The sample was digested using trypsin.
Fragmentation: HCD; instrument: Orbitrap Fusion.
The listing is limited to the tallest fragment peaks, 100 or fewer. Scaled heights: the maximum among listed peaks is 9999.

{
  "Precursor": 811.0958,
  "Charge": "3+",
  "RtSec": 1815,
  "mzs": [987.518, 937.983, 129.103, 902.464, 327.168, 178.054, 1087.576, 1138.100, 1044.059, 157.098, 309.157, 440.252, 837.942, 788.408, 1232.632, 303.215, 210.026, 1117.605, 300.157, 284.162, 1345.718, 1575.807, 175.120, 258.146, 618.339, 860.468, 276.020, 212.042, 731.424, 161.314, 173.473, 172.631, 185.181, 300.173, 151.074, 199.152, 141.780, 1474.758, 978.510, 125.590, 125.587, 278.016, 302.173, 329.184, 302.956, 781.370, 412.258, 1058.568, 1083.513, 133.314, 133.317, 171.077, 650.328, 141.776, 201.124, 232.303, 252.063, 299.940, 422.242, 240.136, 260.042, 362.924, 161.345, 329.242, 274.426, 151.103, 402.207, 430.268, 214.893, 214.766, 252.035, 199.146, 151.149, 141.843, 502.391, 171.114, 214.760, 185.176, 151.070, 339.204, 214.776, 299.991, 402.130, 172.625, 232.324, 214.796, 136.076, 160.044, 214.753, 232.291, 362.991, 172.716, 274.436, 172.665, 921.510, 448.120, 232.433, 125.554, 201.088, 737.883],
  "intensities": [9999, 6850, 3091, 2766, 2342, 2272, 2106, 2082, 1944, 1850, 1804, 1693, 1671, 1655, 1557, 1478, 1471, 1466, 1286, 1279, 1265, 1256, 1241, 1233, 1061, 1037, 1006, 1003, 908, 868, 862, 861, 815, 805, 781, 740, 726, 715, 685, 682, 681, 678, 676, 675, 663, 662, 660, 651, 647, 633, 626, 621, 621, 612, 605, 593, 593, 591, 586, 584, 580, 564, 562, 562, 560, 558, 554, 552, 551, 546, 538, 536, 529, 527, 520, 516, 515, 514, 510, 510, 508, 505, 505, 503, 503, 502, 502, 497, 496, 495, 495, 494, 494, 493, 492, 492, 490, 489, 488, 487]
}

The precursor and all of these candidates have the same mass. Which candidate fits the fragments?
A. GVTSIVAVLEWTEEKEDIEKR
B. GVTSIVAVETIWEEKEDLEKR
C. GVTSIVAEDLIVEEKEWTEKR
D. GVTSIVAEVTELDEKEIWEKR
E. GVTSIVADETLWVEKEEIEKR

D (GVTSIVAEVTELDEKEIWEKR). The matched b and y ions number 10 for A, 14 for B, 11 for C, 21 for D and 11 for E.

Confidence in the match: 99%
Annotation: 129.10: a2; 157.10: b2; 171.11: internal VA; 175.12: y1; 201.09: internal AE; 201.12: internal VT; 240.14: b3-H2O; 258.15: b3; 284.16: internal TSI-H2O; 300.16: internal VAE; 300.17: internal IW; 302.17: internal TSI; 303.22: y2; 327.17: b4-H2O; 440.25: b5-H2O; 618.34: y4; 731.42: y5; 737.88: y11^2; 788.41: y12^2; 837.94: y13^2; 860.47: y6; 902.46: y14^2; 937.98: y15^2; 978.51: y16-H2O^2; 987.52: y16^2; 1044.06: y17^2; 1087.58: y18^2; 1117.61: y8; 1138.10: y19^2; 1232.63: y9; 1345.72: y10; 1474.76: y11; 1575.81: y12